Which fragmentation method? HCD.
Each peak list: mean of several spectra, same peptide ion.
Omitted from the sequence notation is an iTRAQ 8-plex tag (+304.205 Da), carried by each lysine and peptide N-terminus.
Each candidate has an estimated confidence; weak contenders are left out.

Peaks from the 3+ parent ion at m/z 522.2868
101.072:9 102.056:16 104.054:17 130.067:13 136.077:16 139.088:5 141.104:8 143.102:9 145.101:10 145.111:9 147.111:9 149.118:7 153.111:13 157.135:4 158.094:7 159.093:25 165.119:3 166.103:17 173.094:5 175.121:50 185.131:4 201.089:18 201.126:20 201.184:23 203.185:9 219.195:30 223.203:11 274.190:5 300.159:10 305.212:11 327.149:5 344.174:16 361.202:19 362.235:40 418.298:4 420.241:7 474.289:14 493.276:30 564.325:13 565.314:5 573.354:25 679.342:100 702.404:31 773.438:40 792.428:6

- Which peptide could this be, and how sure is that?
  1) GMADIAEVLWR [99%]

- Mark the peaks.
  102.06 immonium E, 104.05 immonium M, 157.14 internal IA-CO, 158.09 y1-NH3, 159.09 immonium W, 173.09 internal AE-CO, 175.12 y1, 185.13 internal IA, 201.09 internal AE, 300.16 internal ADI, 305.21 whole tag, 344.17 y2-NH3, 361.20 y2, 362.24 b1, 474.29 y3, 493.28 b2, 564.33 b3, 573.35 y4, 679.34 b4, 702.40 y5, 773.44 y6, 792.43 b5

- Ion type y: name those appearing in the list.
  y1, y2, y3, y4, y5 and y6.

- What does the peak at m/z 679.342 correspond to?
  The signal at m/z 679.342 is annotated b4: the first 4 residues (GMAD), charge 1+.

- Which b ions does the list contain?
  b1, b2, b3, b4 and b5.